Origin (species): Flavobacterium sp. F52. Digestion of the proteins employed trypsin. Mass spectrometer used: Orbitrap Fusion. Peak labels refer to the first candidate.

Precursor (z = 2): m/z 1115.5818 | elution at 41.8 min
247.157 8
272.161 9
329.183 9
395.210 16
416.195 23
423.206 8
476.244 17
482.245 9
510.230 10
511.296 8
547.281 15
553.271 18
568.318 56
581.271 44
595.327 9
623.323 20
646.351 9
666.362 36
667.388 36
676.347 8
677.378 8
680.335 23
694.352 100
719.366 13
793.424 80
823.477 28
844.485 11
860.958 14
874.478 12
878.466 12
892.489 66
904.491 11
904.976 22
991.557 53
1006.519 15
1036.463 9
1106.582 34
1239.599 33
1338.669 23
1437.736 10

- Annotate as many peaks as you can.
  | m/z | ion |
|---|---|
| 272.161 | internal SAI |
| 395.210 | a4 |
| 423.206 | b4 |
| 510.230 | b5 |
| 511.296 | y5 |
| 553.271 | a6 |
| 568.318 | y6 |
| 581.271 | b6 |
| 666.362 | a7 |
| 667.388 | y7 |
| 676.347 | b7-H2O |
| 694.352 | b7 |
| 719.366 | y15²⁺ |
| 793.424 | b8 |
| 823.477 | y9 |
| 860.958 | y18²⁺ |
| 874.478 | b9-H2O |
| 892.489 | b9 |
| 904.491 | y19²⁺ |
| 991.557 | b10 |
| 1006.519 | y21²⁺ |
| 1106.582 | parent-H2O²⁺ |
| 1239.599 | y13 |
| 1338.669 | y14 |
| 1437.736 | y15 |

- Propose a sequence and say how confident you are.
  AFGFSAIVVVGDEN[Deamidated]GVVGHGLGK
Estimated probability: 90%

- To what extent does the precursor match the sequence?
  Calculation gives m/z 1115.5788, hence an error of +2.7 ppm.

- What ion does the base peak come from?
  The peak at m/z 694.352 is the ion b7, which here means the first 7 residues (AFGFSAI), charge 1+.

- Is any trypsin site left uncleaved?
  No missed cleavages.